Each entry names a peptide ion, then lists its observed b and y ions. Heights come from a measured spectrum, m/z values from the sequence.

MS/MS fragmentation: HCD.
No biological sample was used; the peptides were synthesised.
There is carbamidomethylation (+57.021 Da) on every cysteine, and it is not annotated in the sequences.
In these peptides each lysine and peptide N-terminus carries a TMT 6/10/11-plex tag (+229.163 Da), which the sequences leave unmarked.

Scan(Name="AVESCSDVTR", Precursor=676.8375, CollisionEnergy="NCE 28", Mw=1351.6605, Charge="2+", peak_list=[(1178.56,70,"b9"),(1077.51,80,"b8"),(1052.47,120,"y9"),(978.44,440,"b7"),(953.40,90,"y8"),(824.36,160,"y7"),(776.38,40,"b5"),(737.32,40,"y6"),(616.35,60,"b4"),(577.29,20,"y5"),(529.32,300,"b3"),(400.28,230,"b2"),(375.24,1000,"y3"),(301.21,320,"b1"),(276.17,60,"y2"),(175.12,340,"y1")])

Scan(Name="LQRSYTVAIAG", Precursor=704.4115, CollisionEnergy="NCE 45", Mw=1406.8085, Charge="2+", peak_list=[(1148.66,130,"b8"),(1077.63,220,"b7"),(978.56,250,"b6"),(877.51,70,"b5"),(714.45,40,"b4"),(631.38,20,"b9^2"),(627.41,90,"b3"),(574.83,400,"b8^2"),(539.32,650,"b7^2"),(531.31,70,"y6"),(489.78,1000,"b6^2"),(471.31,260,"b2"),(439.26,240,"b5^2"),(343.25,310,"b1"),(147.08,240,"y2")])

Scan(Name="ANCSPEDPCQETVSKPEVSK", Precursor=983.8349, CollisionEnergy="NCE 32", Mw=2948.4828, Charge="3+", peak_list=[(1717.74,20,"b13"),(1517.62,20,"b11"),(1432.88,30,"y9"),(1331.83,30,"y8"),(1325.15,40,"y19^2"),(1287.61,20,"b19^2"),(1268.13,20,"y18^2"),(1260.52,20,"b9"),(1244.10,20,"b18^2"),(1232.76,110,"y7"),(1194.56,40,"b17^2"),(1188.11,50,"y17^2"),(1144.60,140,"y16^2"),(1081.52,290,"b15^2"),(1031.55,50,"y14^2"),(1003.44,790,"b7"),(974.03,1000,"y13^2"),(925.51,20,"y12^2"),(888.41,80,"b6"),(845.49,40,"y11^2"),(788.47,470,"y5"),(781.46,40,"y10^2"),(716.94,120,"y9^2"),(666.42,40,"y8^2"),(662.31,150,"b4"),(616.88,110,"y7^2"),(575.28,70,"b3"),(573.37,50,"y6^2"),(562.38,60,"y3"),(463.31,70,"y2"),(415.25,40,"b2"),(376.28,50,"y1"),(301.21,60,"b1")])

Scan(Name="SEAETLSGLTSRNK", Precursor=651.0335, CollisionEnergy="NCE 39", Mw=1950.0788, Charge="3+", peak_list=[(1434.81,40,"y11"),(1305.77,90,"y10"),(1204.72,80,"y9"),(1117.59,100,"b9"),(1091.64,260,"y8"),(1004.51,380,"b8"),(947.49,170,"b7"),(860.46,380,"b6"),(834.50,120,"y5"),(817.95,320,"y13^2"),(788.41,110,"b13^2"),(753.43,510,"y12^2"),(747.37,970,"b5"),(733.45,90,"y4"),(731.39,240,"b12^2"),(717.91,220,"y11^2"),(653.39,630,"y10^2"),(646.32,1000,"b4"),(602.86,190,"y9^2"),(546.32,190,"y8^2"),(517.28,490,"b3"),(502.81,130,"y7^2"),(490.32,780,"y2"),(446.24,660,"b2"),(417.75,80,"y5^2"),(376.28,600,"y1"),(367.23,120,"y4^2"),(323.71,60,"y3^2"),(317.20,380,"b1")])

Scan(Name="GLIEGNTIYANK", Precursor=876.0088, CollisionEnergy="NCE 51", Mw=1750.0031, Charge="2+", peak_list=[(914.51,20,"b7"),(813.47,130,"b6"),(724.42,20,"y4"),(699.42,90,"b5"),(642.40,160,"b4"),(561.36,40,"y3"),(513.36,220,"b3"),(490.32,50,"y2"),(400.28,720,"b2"),(376.28,100,"y1"),(287.19,1000,"b1")])

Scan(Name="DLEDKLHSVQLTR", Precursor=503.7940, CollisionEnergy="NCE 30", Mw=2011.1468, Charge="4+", peak_list=[(840.47,86,"y7"),(703.41,514,"y6"),(702.35,143,"b4"),(698.90,29,"b8^2"),(655.38,171,"b7^2"),(616.38,229,"y5"),(613.35,57,"b12^3"),(586.85,914,"b6^2"),(579.67,29,"b11^3"),(556.66,29,"y12^3"),(541.98,86,"b10^3"),(530.31,428,"b5^2"),(517.31,371,"y4"),(499.29,1000,"b9^3"),(475.95,57,"y10^3"),(466.27,314,"b8^3"),(458.28,29,"b2"),(437.26,229,"b7^3"),(420.74,143,"y7^2"),(389.25,114,"y3"),(345.20,29,"b1"),(276.17,29,"y2"),(175.12,86,"y1")])

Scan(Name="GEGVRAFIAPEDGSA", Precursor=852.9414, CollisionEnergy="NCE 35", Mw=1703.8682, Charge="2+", peak_list=[(1471.77,20,"b12"),(1418.69,10,"y14"),(1356.75,20,"b11"),(1289.65,40,"y13"),(1130.65,130,"b9"),(1059.61,70,"b8"),(946.53,40,"b7"),(808.42,120,"b14^2"),(764.90,130,"b13^2"),(736.39,1000,"b12^2"),(728.43,30,"b5"),(678.88,180,"b11^2"),(646.27,50,"y7"),(614.36,60,"b10^2"),(575.23,200,"y6"),(572.32,30,"b4"),(565.83,210,"b9^2"),(530.31,160,"b8^2"),(478.18,10,"y5"),(473.77,90,"b7^2"),(473.26,30,"b3"),(416.23,60,"b2"),(349.14,10,"y4"),(287.19,30,"b1"),(234.11,10,"y3"),(177.09,50,"y2")])

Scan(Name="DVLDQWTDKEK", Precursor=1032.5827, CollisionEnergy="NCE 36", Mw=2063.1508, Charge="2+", peak_list=[(1620.90,120,"y9"),(1392.79,340,"y7"),(1264.73,190,"y6"),(1202.59,360,"b8"),(1078.65,190,"y5"),(977.60,110,"y4"),(862.58,610,"y3"),(860.49,440,"y10^2"),(800.44,170,"b5"),(696.90,350,"y7^2"),(672.38,1000,"b4"),(557.35,130,"b3"),(444.27,430,"b2"),(376.28,410,"y1"),(345.20,590,"b1")])

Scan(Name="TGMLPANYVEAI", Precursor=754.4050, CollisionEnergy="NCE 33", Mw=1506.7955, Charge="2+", peak_list=[(1305.67,40,"b10"),(1176.63,90,"b9"),(1077.56,320,"b8"),(914.50,770,"b7"),(800.45,210,"b6"),(729.42,10,"b5"),(632.36,1000,"b4"),(519.28,190,"b3"),(388.24,20,"b2"),(332.18,20,"y3"),(203.14,90,"y2"),(132.10,120,"y1")])

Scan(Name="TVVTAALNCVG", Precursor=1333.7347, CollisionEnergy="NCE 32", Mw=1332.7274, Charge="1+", peak_list=[(1258.70,80,"b10"),(1159.63,160,"b9"),(999.60,270,"b8"),(885.56,450,"b7"),(772.48,1000,"b6"),(701.44,680,"b5"),(630.40,470,"b4"),(529.35,430,"b3"),(430.29,310,"b2"),(335.14,10,"y3"),(331.22,120,"b1")])

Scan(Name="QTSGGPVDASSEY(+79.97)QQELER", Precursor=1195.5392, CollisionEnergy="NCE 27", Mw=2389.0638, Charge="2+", peak_list=[(1931.80,70,"y17"),(1787.75,60,"y15"),(1730.73,60,"y14"),(1534.61,130,"y12"),(1419.58,690,"y11"),(1348.54,80,"y10"),(1345.64,100,"b12"),(1261.51,70,"y9"),(1129.57,120,"b10"),(1045.44,140,"y7"),(1042.54,140,"b9"),(971.50,1000,"b8"),(856.47,220,"b7"),(802.41,40,"y6"),(674.35,40,"y5"),(660.35,210,"b5"),(603.33,160,"b4"),(546.31,220,"b3"),(459.28,190,"b2"),(417.25,120,"y3"),(358.23,250,"b1"),(304.16,70,"y2"),(175.12,240,"y1")])

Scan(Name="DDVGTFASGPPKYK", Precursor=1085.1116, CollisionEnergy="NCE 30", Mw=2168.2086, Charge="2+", peak_list=[(1825.03,70,"y13"),(1710.00,140,"y12"),(1630.88,60,"b12"),(1610.93,180,"y11"),(1553.91,100,"y10"),(1452.86,120,"y9"),(1305.79,340,"y8"),(1234.76,370,"y7"),(1147.72,550,"y6"),(1090.70,650,"y5"),(1079.52,380,"b9"),(1022.50,300,"b8"),(993.65,170,"y4"),(935.47,380,"b7"),(913.02,400,"y13^2"),(897.48,150,"b13^2"),(896.60,70,"y3"),(864.43,390,"b6"),(855.50,400,"y12^2"),(815.95,190,"b12^2"),(805.97,140,"y11^2"),(777.46,60,"y10^2"),(726.93,150,"y9^2"),(717.36,350,"b5"),(653.40,70,"y8^2"),(617.88,150,"y7^2"),(616.31,180,"b4"),(559.29,370,"b3"),(539.34,190,"y2"),(460.22,1000,"b2"),(376.28,540,"y1"),(345.20,400,"b1")])